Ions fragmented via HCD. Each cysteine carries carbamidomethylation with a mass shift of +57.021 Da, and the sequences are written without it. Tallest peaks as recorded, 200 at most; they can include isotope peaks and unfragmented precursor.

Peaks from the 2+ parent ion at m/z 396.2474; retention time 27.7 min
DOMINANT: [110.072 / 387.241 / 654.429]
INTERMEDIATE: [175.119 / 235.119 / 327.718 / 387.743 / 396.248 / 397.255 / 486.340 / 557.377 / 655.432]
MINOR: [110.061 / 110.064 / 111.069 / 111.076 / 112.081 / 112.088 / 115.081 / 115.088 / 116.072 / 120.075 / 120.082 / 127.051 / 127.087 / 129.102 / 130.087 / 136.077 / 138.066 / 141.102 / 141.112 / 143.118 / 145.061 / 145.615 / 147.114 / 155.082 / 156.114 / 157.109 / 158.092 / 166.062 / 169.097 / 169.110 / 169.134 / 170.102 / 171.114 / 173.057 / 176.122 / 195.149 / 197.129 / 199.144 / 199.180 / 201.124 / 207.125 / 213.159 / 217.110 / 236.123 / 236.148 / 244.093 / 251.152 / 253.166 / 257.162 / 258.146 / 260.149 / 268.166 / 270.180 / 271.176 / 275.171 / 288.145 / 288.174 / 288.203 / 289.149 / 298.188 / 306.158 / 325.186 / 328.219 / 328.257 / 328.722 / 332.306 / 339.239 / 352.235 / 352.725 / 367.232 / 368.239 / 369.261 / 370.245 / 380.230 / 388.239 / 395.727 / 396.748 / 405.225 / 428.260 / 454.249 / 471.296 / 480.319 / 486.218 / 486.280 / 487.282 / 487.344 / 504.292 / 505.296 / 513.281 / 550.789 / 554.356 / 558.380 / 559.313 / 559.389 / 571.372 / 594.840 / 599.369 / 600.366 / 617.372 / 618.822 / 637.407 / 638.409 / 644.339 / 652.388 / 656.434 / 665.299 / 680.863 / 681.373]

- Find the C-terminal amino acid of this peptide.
  Arginine (R)

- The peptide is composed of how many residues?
  Length: 7 residues.

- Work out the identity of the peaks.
  y1 +R at 175.12 | y2 +I at 288.20 | y4 +VV at 486.34 | y5 +A at 557.38 | y6 +P at 654.43 | y6++ at 327.72 | b2 +HP at 235.12 | b3 +A at 306.16 | b4 +V at 405.23 | b5 +V at 504.29 | b6 +I at 617.37 | y1-H2O at 157.11 | y1-NH3 at 158.09 | y2-NH3 at 271.18 | y3-H2O at 369.26 | y3-NH3 at 370.25 | y6-NH3 at 637.41 | b2-H2O at 217.11 | b3-H2O at 288.15 | b5-H2O at 486.28 | b6-H2O at 599.37 | a2 at 207.13 | p-H2O++ at 387.24 | p++ at 396.25 | PA-CO internal at 141.10 | AV-CO internal at 143.12 | PA internal at 169.10 | AV internal at 171.11 | VV internal at 199.14 | VI internal at 213.16 | PAV internal at 268.17 | AVV internal at 270.18 | PAVV internal at 367.23 | PAVVI internal at 480.32 | H immonium at 110.07 | R-NH3 immonium at 112.09 | H immonium 13C at 111.08 | PA internal 13C at 170.10 | y1 13C at 176.12 | b2 13C at 236.12 | b3-H2O 13C at 289.15 | y6++ 13C at 328.22 | y6++ 13C2 at 328.72 | PAVV internal 13C at 368.24 | p-H2O++ 13C at 387.74 | p++ 13C at 396.75 | b5-H2O 13C at 487.28 | y4 13C at 487.34 | b5 13C at 505.30 | y5 13C at 558.38 | y5 13C2 at 559.39 | y6-NH3 13C at 638.41 | y6 13C at 655.43 | y6 13C2 at 656.43

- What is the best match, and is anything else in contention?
  HPAVVIR
Certainty: confident, 99%